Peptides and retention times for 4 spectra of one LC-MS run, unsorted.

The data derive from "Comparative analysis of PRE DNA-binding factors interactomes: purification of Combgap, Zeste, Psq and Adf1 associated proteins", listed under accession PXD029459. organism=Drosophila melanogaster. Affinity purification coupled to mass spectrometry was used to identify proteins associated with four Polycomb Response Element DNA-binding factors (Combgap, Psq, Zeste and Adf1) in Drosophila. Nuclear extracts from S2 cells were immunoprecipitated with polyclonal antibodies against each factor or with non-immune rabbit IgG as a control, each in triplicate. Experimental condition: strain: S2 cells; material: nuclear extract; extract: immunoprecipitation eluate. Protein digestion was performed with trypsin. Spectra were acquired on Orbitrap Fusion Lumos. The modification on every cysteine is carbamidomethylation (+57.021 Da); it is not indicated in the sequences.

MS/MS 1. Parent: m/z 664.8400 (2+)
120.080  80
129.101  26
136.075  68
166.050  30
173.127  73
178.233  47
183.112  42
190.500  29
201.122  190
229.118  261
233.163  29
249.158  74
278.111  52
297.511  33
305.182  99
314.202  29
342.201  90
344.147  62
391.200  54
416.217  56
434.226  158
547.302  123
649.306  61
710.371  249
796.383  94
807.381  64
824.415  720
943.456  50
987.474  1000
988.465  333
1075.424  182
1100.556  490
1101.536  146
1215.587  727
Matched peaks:
y3 +GTK	305.182
y4 +E	434.226
y5 +I	547.302
y6 +Y	710.371
y7 +N	824.415
y8 +Y	987.474
y9 +I	1100.556
y10 +D	1215.587
b2 +ID	229.118
b3 +I	342.201
y1-H2O	129.101
y4-H2O	416.217
y7-NH3	807.381
a2	201.122
a3	314.202
internal YN	278.111
Imm-Y	136.075
Candidate: IDIYNYIEGTK (99%)
Eluted at 57.5 min

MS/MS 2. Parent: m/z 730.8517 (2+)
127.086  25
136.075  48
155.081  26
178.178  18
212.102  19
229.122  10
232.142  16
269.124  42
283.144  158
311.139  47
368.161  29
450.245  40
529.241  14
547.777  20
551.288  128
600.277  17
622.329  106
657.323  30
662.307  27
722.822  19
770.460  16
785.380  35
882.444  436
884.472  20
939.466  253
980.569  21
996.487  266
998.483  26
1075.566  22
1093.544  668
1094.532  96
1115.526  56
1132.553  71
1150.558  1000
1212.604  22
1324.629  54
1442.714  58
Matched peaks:
y2 +GR	232.142
y4 +FA	450.245
y5 +T	551.288
y6 +A	622.329
y7 +Y	785.380
y8 +P	882.444
y9 +G	939.466
y10 +G	996.487
y11 +P	1093.544
y12 +G	1150.558
y13++ +Y	657.323
b2 +FY	311.139
b3 +G	368.161
y12-H2O	1132.553
a2	283.144
internal GP-CO	127.086
internal GP	155.081
internal GPG	212.102
internal GPGG	269.124
Imm-Y	136.075
Candidate: FYGPGGPYATFAGR (99%)
Eluted at 49.2 min

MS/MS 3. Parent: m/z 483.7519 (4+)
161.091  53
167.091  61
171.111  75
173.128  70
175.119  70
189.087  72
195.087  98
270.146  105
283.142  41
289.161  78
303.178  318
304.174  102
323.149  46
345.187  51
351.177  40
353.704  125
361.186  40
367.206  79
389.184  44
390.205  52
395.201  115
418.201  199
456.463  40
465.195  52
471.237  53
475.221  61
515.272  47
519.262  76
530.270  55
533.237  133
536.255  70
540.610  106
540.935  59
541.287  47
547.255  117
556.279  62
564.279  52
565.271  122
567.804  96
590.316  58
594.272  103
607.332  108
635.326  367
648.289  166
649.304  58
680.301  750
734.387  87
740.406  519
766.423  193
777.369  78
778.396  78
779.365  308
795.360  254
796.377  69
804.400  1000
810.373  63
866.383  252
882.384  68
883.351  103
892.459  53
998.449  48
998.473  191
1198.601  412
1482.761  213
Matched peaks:
y1 +R	175.119
y3 +GA	303.178
y4 +S	390.205
y6 +GM[Oxidation]	594.272
y8 +PI	804.400
y9++ +H	471.237
y10 +G	998.473
y11++ +I	556.279
y12 +S	1198.601
y16	1482.761
y17+++ +H	540.610
b6	564.279
b7 +A	635.326
b8 +V	734.387
y6-CH4SO	530.270
y8-CH4SO	740.406
b6-NH3	547.255
a7	607.332
internal NVH	351.177
internal SIGH	395.201
Candidate: VNVHGGAVSIGHPIGM[Oxidation]SGAR (99%)
Eluted at 22.7 min

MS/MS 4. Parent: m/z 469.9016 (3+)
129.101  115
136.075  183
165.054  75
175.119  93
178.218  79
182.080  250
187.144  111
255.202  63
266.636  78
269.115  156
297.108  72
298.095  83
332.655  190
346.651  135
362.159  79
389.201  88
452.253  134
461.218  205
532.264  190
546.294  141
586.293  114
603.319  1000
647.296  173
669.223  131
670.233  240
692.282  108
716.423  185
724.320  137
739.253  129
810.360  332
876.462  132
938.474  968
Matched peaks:
y1 +R	175.119
y5	546.294
y6 +G	603.319
y11++	586.293
b4	461.218
b5 +A	532.264
b5++	266.636
b6 +C	692.282
b6++	346.651
internal HSH	362.159
Candidate: VHSHACIGGTNVR (99%)
Eluted at 15.2 min